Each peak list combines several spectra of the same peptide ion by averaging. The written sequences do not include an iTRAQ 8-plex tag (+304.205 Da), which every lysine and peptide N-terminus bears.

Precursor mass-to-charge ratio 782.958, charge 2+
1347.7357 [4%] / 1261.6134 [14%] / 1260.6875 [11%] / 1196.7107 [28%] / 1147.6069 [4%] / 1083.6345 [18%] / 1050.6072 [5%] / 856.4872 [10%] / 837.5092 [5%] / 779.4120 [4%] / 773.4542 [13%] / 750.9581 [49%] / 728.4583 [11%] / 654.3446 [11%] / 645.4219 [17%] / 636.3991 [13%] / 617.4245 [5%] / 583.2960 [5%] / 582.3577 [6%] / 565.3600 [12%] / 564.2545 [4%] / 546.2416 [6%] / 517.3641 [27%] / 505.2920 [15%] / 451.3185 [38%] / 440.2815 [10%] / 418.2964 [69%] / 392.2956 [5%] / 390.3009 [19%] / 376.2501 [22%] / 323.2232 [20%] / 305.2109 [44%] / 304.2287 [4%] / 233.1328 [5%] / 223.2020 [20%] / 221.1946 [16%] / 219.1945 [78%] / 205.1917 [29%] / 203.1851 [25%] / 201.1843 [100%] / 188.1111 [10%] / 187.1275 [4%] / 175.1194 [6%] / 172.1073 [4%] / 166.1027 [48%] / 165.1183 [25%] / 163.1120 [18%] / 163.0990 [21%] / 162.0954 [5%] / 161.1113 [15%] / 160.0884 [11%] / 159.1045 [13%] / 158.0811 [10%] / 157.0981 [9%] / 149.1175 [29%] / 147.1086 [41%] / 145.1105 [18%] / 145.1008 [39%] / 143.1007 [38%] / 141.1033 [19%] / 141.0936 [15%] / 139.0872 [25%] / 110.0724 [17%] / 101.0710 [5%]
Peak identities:
451.3185: y1 +K
565.3600: y2 +N
636.3991: y3 +A
773.4542: y4 +H
1147.6069: y7 +VQM[Oxidation]
418.2964: b1 +I
517.3641: b2 +V
645.4219: b3 +Q
856.4872: y5-CH4SO
728.4583: b4-CH4SO
1050.6072: b7-CH4SO
390.3009: a1
617.4245: a3
750.9581: precursor-CH4SO^2
101.0710: Imm-Q
110.0724: Imm-H
305.2109: intact tag
First choice: IVQM[Oxidation]HANK
Chance of being right: 99%
Chemical formula: C54[13C]14H117N19[15N]2O18S; Protein: Elongation factor G (fusA, P0A6M8); Position in protein: 363-370; Residues whose order the peaks leave open: none

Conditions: Organism(s): Escherichia coli. The experiment used HCD for fragmentation.